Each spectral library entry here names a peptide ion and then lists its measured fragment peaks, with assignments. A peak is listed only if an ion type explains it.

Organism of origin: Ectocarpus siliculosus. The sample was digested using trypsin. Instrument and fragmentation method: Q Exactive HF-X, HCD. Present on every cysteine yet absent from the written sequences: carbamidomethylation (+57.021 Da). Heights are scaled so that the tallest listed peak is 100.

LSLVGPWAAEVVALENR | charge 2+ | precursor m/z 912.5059
155.082 10 int(GP)
159.092 17 imm. W
173.129 11 a2+
175.119 18 y1+
183.113 7 b2-H2O+
185.165 11 int(LV-CO)
201.124 30 b2+
213.160 7 int(LV)
256.144 10 int(PW-CO)
284.139 13 int(PW)
289.161 13 y2+
296.197 70 b3-H2O+
314.207 24 b3+
341.162 8 int(GPW)
355.175 8 int(PWA)
357.215 8 int(SLVG)
418.208 10 y3+
531.289 15 y4+
602.326 25 y5+
654.326 6 int(PWAAEV)
677.862 15 y12++
701.394 29 y6+
800.465 26 y7+
929.506 31 y8+
1000.543 56 y9+
1071.581 43 y10+
1257.655 12 y11+
1354.713 56 y12+
1411.734 100 y13+
1510.796 11 y14+
Confidence in the match: 0.99

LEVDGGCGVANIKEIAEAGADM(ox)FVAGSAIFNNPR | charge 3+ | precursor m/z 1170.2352
243.133 17 b2+
272.172 22 y2+
500.261 12 y4+
647.328 34 y5+
760.416 19 y6+
831.446 21 y7+
918.474 19 y8+
975.499 67 y9+
1046.536 100 y10+
1145.606 39 y11+
1185.562 16 b12+
1292.681 19 y12+
1439.691 13 y13+
1554.747 17 y14+
1555.755 20 b15+
1626.793 12 b16+
1682.791 12 y16+
1755.871 12 b17+
Confidence in the match: 0.99

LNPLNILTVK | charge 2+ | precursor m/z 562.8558
84.081 6 imm. K-NH3
86.097 100 imm. L/I
129.103 8 y1-H2O+
130.086 6 y1-NH3+
147.113 16 y1+
183.149 41 int(PL-CO)
200.139 17 a2+
211.108 29 b2-NH3+
211.144 22 int(PL)
228.134 45 b2+
246.181 7 y2+
308.160 3 b3-NH3+
325.187 19 b3+
341.219 3 int(LNI)
347.229 12 y3+
410.278 6 a4+
438.271 13 b4+
440.283 2 y8-H2O++
440.778 3 y8-NH3++
449.292 64 y8++
460.313 10 y4+
506.319 2 y9++
551.359 5 int(PLNIL)
573.399 6 y5+
652.402 5 int(PLNILT)
687.440 32 y6+
800.525 16 y7+
897.576 50 y8+
Confidence in the match: 0.99

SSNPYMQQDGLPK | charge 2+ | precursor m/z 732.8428
101.071 8 imm. Q
129.103 37 y1-H2O+
130.086 9 y1-NH3+
136.076 53 imm. Y
147.113 29 y1+
175.072 10 b2+
226.155 16 y2-H2O+
244.166 100 y2+
271.105 9 b3-H2O+
289.115 10 b3+
414.270 20 y4+
520.223 8 int(PYMQ)
529.297 9 y5+
588.790 75 y10++
657.361 17 y6+
763.307 12 int(PYMQQD)
768.391 12 y7-NH3+
785.415 29 y7+
916.454 51 y8+
1079.518 20 y9+
1176.571 57 y10+
Confidence in the match: 0.99

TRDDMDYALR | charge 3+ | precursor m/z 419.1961
88.040 9 imm. D
104.053 25 imm. M
136.076 100 imm. Y
158.092 7 y1-NH3+
175.119 44 y1+
207.113 12 int(YA-CO)
235.107 7 int(YA)
241.130 4 b2-NH3+
244.609 5 b4++
261.657 4 y4++
271.177 6 y2-NH3+
288.203 29 y2+
359.240 48 y3+
488.210 55 b4+
522.304 32 y4+
637.331 17 y5+
734.277 28 b6+
Confidence in the match: 0.99